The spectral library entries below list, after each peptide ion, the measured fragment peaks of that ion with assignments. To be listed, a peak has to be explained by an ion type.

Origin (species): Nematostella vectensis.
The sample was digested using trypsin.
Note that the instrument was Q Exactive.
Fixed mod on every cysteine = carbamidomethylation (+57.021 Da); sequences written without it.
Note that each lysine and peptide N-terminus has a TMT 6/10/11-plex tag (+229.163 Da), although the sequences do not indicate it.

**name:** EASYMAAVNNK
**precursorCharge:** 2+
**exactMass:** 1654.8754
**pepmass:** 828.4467
#mz,Int.,Ion
136.075,36,immonium Y
230.169,999,tag ion
331.217,103,a1+
359.212,193,b1+
376.275,293,y1+
402.254,49,a2+
430.249,112,b2+
489.285,30,a3+
490.317,91,y2+
499.270,20,b3-H2O+
517.281,132,b3+
587.336,26,y3-NH3+
604.360,187,y3+
652.349,61,a4+
662.333,37,b4-H2O+
680.343,152,b4+
703.428,97,y4+
774.464,99,y5+
783.389,20,a5+
811.382,164,b5+
819.435,52,prec-H2O++
819.928,135,prec-NH3++
845.502,101,y6+
854.426,18,a6+
882.420,169,b6+
953.456,199,b7+
976.540,80,y7+
1052.527,103,b8+
1139.605,38,y8+
1166.570,43,b9+
1226.639,55,y9+
1280.616,83,b10+
1297.667,66,y10+
Confidence: 99%

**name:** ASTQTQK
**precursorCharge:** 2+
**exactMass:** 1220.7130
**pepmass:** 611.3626
#mz,Int.,Ion
101.071,21,immonium Q
230.169,999,tag ion
273.211,209,a1+
301.206,323,b1+
360.241,64,a2+
376.274,319,y1+
388.238,191,b2+
461.292,42,a3+
471.275,26,b3-H2O+
487.307,33,y2-NH3+
489.285,110,b3+
504.332,157,y2+
589.349,269,a4+
599.335,29,b4-H2O+
605.379,221,y3+
617.342,182,b4+
690.397,37,a5+
700.380,19,b5-H2O+
716.411,35,y4-NH3+
718.390,140,b5+
733.437,128,y4+
818.453,48,a6+
828.439,23,b6-H2O+
834.484,109,y5+
846.448,143,b6+
903.508,19,y6-H2O+
921.515,279,y6+
Confidence: 99%